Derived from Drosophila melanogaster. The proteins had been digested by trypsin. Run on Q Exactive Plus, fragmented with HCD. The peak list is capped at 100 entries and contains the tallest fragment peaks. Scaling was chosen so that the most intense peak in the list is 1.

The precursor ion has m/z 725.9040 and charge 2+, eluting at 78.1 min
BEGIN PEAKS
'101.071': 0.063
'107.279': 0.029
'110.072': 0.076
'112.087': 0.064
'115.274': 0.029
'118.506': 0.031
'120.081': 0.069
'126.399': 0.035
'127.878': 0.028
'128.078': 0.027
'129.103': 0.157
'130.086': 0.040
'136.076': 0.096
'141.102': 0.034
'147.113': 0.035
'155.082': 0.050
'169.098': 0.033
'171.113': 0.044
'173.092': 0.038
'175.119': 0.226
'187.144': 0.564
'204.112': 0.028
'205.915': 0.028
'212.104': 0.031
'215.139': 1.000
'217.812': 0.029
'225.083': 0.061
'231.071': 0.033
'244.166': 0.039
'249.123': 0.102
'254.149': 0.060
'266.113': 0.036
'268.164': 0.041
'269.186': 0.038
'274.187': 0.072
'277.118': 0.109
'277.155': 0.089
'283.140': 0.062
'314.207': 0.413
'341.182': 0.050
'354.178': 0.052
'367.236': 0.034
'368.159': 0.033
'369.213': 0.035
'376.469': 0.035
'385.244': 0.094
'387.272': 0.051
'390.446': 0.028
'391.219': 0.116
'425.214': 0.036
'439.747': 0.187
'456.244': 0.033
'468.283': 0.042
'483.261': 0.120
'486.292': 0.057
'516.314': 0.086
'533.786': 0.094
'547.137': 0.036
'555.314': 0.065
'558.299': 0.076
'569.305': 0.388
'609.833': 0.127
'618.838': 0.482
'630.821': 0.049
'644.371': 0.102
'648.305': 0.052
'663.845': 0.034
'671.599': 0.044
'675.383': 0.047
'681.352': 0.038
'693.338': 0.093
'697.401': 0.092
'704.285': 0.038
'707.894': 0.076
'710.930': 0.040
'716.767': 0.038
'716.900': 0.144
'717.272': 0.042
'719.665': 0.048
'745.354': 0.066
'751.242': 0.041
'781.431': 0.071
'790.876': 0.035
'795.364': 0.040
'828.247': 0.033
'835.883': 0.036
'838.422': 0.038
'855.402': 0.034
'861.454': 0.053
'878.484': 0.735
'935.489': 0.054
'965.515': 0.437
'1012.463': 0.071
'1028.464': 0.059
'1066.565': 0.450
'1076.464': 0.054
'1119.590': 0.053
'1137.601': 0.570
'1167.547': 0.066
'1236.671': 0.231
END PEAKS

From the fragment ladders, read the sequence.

With m/z 725.9040 and charge 2+, the precursor has a neutral mass of 1449.793 Da.

The y ladder begins at 19.018 (water plus a proton) and is read from the C-terminus:
y1 175.119: +156.101 = R
y2 274.187: +99.068 = V
y3 387.272: +113.085 = L/I
y4 516.314: +129.042 = E
y5 644.371: +128.057 = Q
y6 781.431: +137.060 = H
y7 878.484: +97.053 = P
y8 965.515: +87.031 = S
y9 1066.565: +101.050 = T
y10 1137.601: +71.036 = A
y11 1236.671: +99.070 = V
Last y -> MH+ (whole peptide): 214.13 = a gap that could be L/I + T

b-ion series, N-terminus onward, starting at 1.007 (a proton):
b2 215.139: +214.132 = a gap that could be L/I + T
b3 314.207: +99.068 = V
b4 385.244: +71.037 = A
b5 486.292: +101.048 = T
b 935.489: +449.197 = an unread stretch

These singly charged ions give only part of the sequence: <gap 214.132>VATSPHQELVR. Each L may be isoleucine.

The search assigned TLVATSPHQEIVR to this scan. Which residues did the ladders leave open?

214.132 Da is TL, whose residues add up to 214.132.
Whole peptide: calculated 1449.794 Da, measured 1449.793.

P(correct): 99%
Peak annotations: immonium Q (101.071), immonium H (110.072), immonium R-NH3 (112.087), internal-AT-H2O (155.082), internal-VA (171.113), internal-AT (173.092), y1 (175.119), a2 (187.144), b2 (215.139), y2 (274.187), b3 (314.207), b4-H2O (367.236), b4 (385.244), y3 (387.272), y6²⁺ (391.219), y7²⁺ (439.747), b5-H2O (468.283), y8²⁺ (483.261), b5 (486.292), y4 (516.314), y9²⁺ (533.786), b6-H2O (555.314), y10²⁺ (569.305), y11-H2O²⁺ (609.833), y11²⁺ (618.838), y5 (644.371), y12²⁺ (675.383), parent-H2O²⁺ (716.900), y6 (781.431), y7-NH3 (861.454), y7 (878.484), b9 (935.489), y8 (965.515), y9 (1066.565), y10-H2O (1119.590), y10 (1137.601), y11 (1236.671)